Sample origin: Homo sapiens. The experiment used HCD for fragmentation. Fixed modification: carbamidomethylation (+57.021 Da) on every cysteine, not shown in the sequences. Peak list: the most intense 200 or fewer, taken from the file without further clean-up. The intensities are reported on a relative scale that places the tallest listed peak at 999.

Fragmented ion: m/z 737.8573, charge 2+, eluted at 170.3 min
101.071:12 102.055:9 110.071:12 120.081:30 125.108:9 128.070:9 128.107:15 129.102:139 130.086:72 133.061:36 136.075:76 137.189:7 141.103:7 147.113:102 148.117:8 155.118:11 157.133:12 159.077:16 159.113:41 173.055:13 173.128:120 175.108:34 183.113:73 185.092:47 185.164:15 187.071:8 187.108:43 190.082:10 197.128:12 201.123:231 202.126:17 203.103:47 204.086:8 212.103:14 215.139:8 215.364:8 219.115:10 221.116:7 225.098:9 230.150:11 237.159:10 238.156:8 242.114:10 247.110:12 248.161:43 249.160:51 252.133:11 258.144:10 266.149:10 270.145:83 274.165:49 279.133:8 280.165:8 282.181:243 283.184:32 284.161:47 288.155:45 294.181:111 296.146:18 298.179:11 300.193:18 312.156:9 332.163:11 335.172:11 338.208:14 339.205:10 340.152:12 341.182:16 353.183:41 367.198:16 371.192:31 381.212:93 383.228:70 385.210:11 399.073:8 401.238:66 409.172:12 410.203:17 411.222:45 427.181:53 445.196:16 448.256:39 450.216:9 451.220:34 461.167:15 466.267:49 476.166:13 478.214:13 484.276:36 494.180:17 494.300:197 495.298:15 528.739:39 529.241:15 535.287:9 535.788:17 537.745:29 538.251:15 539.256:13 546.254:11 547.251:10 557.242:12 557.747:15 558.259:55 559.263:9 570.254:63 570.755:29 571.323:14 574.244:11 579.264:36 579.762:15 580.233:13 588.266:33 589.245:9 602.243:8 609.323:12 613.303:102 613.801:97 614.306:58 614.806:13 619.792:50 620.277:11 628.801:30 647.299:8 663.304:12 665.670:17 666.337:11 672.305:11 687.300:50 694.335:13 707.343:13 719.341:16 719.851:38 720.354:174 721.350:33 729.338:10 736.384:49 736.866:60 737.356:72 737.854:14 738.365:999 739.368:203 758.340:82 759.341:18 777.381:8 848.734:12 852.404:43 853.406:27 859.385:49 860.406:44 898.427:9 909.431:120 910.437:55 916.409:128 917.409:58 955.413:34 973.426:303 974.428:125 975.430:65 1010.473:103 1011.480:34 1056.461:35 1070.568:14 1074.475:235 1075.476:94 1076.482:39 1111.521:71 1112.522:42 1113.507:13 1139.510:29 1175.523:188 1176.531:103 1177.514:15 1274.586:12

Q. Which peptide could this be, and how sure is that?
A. LSVTTGGTAEM[+15.9949]YTK 0.99

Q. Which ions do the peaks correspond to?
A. 973.426 (y9), 282.181 (b3-H2O), 1074.475 (y10), 201.123 (b2), 1175.523 (y11), 129.102 (y1-H2O), 916.409 (y8), 974.428 (y9 13C), 173.128 (a2), 909.431 (y9-CH4SO), 1176.531 (y11 13C), 1010.473 (y10-CH4SO), 147.113 (y1), 1075.476 (y10 13C), 270.145 (int SVT-H2O), 758.340 (y6), 136.075 (imm(Y)), 183.113 (b2-H2O), 130.086 (y1-NH3), 1111.521 (y11-CH4SO), 383.228 (b4-H2O), 401.238 (b4), 975.430 (y9 13C2), 917.409 (y8 13C), 910.437 (y9-CH4SO 13C), 558.259 (y4), 687.300 (y5), 859.385 (y7), 185.092 (int TT-H2O), 203.103 (int TT), 288.155 (int SVT), 411.222 (y3), 187.108 (int SV), 852.404 (y8-CH4SO), 248.161 (y2), 1112.522 (y11-CH4SO 13C), 159.113 (int SV-CO), 528.739 (y10-H2O^2), 1076.482 (y10 13C2), 484.276 (b5-H2O), 579.264 (y11-H2O^2), 1056.461 (y10-H2O), 955.413 (y9-H2O), 175.108 (int TT-CO), 1011.480 (y10-CH4SO 13C), 588.266 (y11^2), 283.184 (b3-H2O 13C), 628.801 (y12-H2O^2), 537.745 (y10^2), 853.406 (y8-CH4SO 13C), 759.341 (y6 13C), 300.193 (b3), 202.126 (b2 13C), 159.077 (int TG), 579.762 (y11-H2O^2 13C), 529.241 (y10-H2O^2 13C), 538.251 (y10^2 13C), 737.854 (p^2), 694.335 (y6-CH4SO), 478.214 (y9-H2O^2), 1274.586 (y12), 672.305 (y13-H2O^2), 230.150 (y2-H2O), 729.338 (p-NH3^2), 559.263 (y4 13C), 102.055 (imm(E)), 148.117 (y1 13C)

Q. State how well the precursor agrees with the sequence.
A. Error -1.4 ppm vs. calculated m/z 737.8583.